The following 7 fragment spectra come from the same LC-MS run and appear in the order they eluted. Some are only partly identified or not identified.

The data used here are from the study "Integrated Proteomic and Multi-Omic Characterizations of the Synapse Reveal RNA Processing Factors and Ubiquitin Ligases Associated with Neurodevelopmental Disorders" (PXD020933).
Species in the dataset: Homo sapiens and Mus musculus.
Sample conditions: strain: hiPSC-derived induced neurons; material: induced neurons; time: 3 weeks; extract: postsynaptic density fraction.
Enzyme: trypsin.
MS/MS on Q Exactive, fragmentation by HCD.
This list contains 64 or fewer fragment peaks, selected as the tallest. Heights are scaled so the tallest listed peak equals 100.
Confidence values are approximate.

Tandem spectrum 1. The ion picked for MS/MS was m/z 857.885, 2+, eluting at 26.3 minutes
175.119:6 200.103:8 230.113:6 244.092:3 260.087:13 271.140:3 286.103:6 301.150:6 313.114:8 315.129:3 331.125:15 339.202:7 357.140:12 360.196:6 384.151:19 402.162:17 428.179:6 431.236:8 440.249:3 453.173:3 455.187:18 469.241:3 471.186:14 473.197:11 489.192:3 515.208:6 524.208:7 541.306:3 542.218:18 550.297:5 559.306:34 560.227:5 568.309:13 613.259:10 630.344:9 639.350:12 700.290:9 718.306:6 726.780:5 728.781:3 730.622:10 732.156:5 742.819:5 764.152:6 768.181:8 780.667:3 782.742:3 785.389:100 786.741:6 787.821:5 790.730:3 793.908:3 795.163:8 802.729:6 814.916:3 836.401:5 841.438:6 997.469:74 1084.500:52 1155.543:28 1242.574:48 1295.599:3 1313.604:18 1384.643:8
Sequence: SDGAAASASPDPEGAAGGAR (99%)
Taxon: Homo sapiens; Measured neutral mass: 1713.755 Da
Peak labels:
- y9, 785.389
- y11, 997.469
- y12, 1084.500
- y14, 1242.574
- y13, 1155.543
- b5-H2O, 384.151
- b6-H2O, 455.187
- b7-H2O, 542.218
- y15, 1313.604
- b5, 402.162
- b4, 331.125
- b3, 260.087
- b6, 473.197
- b8-H2O, 613.259
- b9-H2O, 700.290
- internal GAA, 200.103
- b4-H2O, 313.114
- y16, 1384.643
- y5, 431.236
- b9, 718.306
- y4, 360.196
- y1, 175.119
- internal AAAS, 301.150
- internal AAS, 230.113
- b7, 560.227
- internal DGA, 244.092
- internal GAAA, 271.140
- y15-H2O, 1295.599
- internal DGAA, 315.129

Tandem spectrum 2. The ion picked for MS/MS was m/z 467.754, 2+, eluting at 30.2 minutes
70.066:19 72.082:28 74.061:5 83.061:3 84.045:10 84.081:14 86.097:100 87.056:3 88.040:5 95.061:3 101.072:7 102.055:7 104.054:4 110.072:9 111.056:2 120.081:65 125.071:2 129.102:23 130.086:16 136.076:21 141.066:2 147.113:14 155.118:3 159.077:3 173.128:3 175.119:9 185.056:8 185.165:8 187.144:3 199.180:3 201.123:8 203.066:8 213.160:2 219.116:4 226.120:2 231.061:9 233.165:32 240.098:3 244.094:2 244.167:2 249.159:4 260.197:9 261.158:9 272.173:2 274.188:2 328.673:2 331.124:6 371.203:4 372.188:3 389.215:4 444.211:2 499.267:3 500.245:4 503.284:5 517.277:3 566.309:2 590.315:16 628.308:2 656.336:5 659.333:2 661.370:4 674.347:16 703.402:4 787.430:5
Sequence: SGSLSGGKGGK (98%)
Taxon: Mus musculus; Measured neutral mass: 933.493 Da
Peak labels:
- Imm-L/I, 86.097
- y1-H2O, 129.102
- y7, 590.315
- y1-NH3, 130.086
- b8, 674.347
- Imm-K-NH3, 84.081
- y1, 147.113
- y3, 261.158
- y6, 503.284
- b8-H2O, 656.336
- y8, 703.402
- b8-H2O++, 328.673

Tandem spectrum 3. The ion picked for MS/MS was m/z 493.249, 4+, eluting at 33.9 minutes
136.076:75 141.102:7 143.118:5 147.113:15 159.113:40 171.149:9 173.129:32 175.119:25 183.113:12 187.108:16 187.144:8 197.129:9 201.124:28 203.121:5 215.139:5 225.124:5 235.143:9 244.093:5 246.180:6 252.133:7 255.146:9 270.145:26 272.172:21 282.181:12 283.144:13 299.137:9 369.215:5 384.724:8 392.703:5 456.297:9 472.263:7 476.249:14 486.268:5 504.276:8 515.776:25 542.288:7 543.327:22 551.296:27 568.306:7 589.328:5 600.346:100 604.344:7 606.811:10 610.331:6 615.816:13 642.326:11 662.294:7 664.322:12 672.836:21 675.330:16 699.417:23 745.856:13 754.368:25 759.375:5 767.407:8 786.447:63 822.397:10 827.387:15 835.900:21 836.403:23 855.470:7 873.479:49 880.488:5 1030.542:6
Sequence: FYHVGQHKKM(ox)SMYAVK (45%); or FYHVGQHKKMSM(ox)YAVK (40%)
Taxon: Mus musculus; Measured neutral mass: 1968.967 Da
Peak labels (top candidate):
- Imm-Y, 136.076
- y3++, 159.113
- y9++, 551.296
- b13++, 827.387
- y1, 147.113
- b12++, 745.856
- a2, 283.144
- y9-H2O++, 542.288
- y2, 246.180
Likely interfering peptide: ISSVGSALPR/2 at m/z 493.79, with y1 175.119, b2 201.124, y2 272.172, y4 456.297, y5 543.327, y6 600.346, y7 699.417, y8 786.447, y9 873.479

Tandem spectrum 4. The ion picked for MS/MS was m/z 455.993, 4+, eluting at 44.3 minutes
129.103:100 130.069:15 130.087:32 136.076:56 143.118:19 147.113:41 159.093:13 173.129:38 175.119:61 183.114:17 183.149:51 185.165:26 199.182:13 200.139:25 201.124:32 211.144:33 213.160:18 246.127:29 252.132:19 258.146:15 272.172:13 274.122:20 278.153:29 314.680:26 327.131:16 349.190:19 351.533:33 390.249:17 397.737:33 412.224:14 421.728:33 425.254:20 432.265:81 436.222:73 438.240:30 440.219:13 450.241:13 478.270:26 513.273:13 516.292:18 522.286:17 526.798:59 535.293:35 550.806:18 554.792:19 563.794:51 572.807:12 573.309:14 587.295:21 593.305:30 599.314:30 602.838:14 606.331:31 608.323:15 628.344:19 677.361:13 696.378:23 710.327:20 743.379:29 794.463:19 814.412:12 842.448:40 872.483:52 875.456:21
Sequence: C(cam)IIHLHTPATAAVSAMK (99%)
Taxon: Homo sapiens; Measured neutral mass: 1819.943 Da
Peak labels:
- y1-H2O, 129.103
- y4, 436.222
- b10-H2O++, 563.794
- y1, 147.113
- y5, 535.293
- y1-NH3, 130.087
- y6, 606.331
- b11-H2O++, 599.314
- b7++, 438.240
- y2, 278.153
- a2, 246.127
- b7, 875.456
- b2, 274.122
- y3, 349.190
- b9++, 522.286
- b11++, 608.323
- internal AVS, 258.146
- b10++ isotope, 573.309
- y7, 677.361
- b9-H2O++, 513.273
- b10++, 572.807

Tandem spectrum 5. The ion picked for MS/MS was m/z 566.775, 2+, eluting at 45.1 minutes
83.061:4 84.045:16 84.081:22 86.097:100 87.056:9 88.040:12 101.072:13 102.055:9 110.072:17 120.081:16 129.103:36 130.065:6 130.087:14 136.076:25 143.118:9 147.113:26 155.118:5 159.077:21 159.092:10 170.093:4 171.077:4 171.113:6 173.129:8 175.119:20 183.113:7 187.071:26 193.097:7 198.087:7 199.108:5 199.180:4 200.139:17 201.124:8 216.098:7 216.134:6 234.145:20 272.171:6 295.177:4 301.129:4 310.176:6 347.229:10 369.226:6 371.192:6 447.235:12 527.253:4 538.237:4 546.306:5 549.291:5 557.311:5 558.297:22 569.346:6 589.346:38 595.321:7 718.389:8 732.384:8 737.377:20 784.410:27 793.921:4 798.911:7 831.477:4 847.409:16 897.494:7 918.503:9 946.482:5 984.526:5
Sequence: DAVDWVHYK (99%)
Measured neutral mass: 1131.535 Da
Peak labels:
- y1-H2O, 129.103
- y1, 147.113
- b2, 187.071
- Imm-Y, 136.076
- Imm-K-NH3, 84.081
- a2, 159.077
- Imm-H, 110.072
- y6, 847.409
- y1-NH3, 130.087
- y3, 447.235
- a1, 88.040
- Imm-W, 159.092
- y5, 732.384
- y2, 310.176
- y4, 546.306
- y7, 946.482
- internal DWVH, 538.237

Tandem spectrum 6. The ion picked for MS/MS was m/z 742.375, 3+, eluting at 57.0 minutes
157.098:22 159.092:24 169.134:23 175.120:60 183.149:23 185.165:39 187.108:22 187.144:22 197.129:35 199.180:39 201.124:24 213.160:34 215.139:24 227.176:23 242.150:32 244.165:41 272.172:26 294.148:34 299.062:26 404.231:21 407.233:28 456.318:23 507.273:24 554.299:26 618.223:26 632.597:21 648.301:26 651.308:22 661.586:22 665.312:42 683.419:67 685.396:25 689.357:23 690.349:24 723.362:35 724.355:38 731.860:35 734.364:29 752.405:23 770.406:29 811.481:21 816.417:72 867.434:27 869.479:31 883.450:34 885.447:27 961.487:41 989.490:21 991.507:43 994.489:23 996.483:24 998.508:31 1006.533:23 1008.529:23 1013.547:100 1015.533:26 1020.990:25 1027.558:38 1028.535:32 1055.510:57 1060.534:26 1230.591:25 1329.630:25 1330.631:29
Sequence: KNGQLAASVETAGDSELFLM(ox)K (90%)
Measured neutral mass: 2224.103 Da
Peak labels:
- y9, 1055.510
- y9-CH4SO, 991.507
- y7, 883.450
- y2, 294.148
- b9, 869.479
- b10, 998.508
- b8, 770.406
- y3, 407.233
- y4, 554.299
- a3, 272.172
- b8-H2O, 752.405

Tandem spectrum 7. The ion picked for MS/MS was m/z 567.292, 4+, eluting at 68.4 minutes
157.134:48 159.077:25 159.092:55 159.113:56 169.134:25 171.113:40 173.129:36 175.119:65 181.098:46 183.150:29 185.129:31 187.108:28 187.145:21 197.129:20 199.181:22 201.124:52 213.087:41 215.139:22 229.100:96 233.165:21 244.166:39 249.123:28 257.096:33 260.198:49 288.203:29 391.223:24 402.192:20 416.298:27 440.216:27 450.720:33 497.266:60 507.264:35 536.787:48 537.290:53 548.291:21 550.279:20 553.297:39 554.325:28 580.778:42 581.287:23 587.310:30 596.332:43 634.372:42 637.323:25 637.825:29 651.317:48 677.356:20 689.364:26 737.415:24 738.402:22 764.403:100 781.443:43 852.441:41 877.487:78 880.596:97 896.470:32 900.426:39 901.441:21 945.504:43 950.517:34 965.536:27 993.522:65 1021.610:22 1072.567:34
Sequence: (ac)-AFPHRPDAPELPDFSMLKR (90%)
Taxon: Homo sapiens; Measured neutral mass: 2265.139 Da
Peak labels:
- y8, 993.522
- y1, 175.119
- y8++, 497.266
- y6, 781.443
- b10++, 580.778
- y5, 634.372
- y7, 896.470
- b11++ isotope, 637.825
- y3, 416.298
- b11++, 637.323
- y6++, 391.223